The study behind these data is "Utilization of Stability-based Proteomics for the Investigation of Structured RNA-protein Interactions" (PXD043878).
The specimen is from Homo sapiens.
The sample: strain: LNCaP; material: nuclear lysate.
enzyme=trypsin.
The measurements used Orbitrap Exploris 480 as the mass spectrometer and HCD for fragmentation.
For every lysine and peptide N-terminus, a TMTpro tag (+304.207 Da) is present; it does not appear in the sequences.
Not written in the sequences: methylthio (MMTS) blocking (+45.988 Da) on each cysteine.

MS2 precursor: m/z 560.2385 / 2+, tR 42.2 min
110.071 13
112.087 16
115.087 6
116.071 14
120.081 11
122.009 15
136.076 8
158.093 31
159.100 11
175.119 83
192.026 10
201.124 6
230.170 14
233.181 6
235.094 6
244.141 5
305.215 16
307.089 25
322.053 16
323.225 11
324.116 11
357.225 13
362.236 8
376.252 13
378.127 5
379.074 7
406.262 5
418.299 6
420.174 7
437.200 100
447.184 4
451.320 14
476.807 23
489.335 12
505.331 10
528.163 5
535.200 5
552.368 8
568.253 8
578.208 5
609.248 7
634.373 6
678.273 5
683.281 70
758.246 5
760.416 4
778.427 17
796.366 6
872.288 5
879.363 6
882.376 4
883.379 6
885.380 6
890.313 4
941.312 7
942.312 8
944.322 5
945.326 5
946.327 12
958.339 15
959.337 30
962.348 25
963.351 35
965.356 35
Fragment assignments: 437.200 y3 | 175.119 y1 | 683.281 b4 | 158.093 y1-17 | 307.089 y2-17 | 322.053 int CGD | 305.215 cleaved tag | 112.087 imm. R-17 | 324.116 y2 | 362.236 b1 | 568.253 b3 | 609.248 y5 | 420.174 y3-17 | 796.366 b5 | 535.200 y4-17 | 758.246 y6
Candidate: GCGDLCR
P(correct): 0.99
Share of listed intensity explained: 45%
Bonds covered: 6 of 6
Source protein: Ribonuclease inhibitor (RNH1, P13489)
Protein positions: 272-278
Measured neutral mass: 1118.462 Da
Order taken from the database: none